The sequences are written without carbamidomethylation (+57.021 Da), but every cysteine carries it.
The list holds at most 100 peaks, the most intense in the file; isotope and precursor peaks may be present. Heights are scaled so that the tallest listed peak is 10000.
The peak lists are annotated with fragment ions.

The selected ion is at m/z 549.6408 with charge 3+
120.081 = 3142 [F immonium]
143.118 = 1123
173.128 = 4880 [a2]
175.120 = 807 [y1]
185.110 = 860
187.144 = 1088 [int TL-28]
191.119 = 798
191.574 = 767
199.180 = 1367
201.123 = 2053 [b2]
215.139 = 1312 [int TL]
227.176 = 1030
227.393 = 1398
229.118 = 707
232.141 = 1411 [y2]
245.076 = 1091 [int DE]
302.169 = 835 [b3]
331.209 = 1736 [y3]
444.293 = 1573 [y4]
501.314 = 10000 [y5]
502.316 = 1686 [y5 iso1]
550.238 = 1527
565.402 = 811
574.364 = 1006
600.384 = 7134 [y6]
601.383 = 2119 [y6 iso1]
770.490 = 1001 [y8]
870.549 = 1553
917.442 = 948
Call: TVTLAFDEGIVGLVGR
Probability correct: 99%
Could also be: nothing close
Mods: none; Calculated monoisotopic mass: 1645.9039 Da; Precursor mass error: -2.0 ppm; Cleavages seen: 9 of 15; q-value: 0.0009; Organism: Escherichia coli; Precursor neutral mass: 1645.901 Da; Residues whose order the peaks leave open: T1-V2, L4-E8, G9-I10

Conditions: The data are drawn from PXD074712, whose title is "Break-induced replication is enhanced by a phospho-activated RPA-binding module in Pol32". Species listed for the study: Escherichia coli and Saccharomyces cerevisiae. Recorded for this sample: material: recombinant Trx-Pol32 RBM (aa 248-264) fusion protein expressed in E. coli; treatment: in vitro kinase reaction with TAP-tagged Cdc7. Digestion protease: trypsin. Tandem mass spectra were obtained on Orbitrap Exploris 480 by means of HCD fragmentation.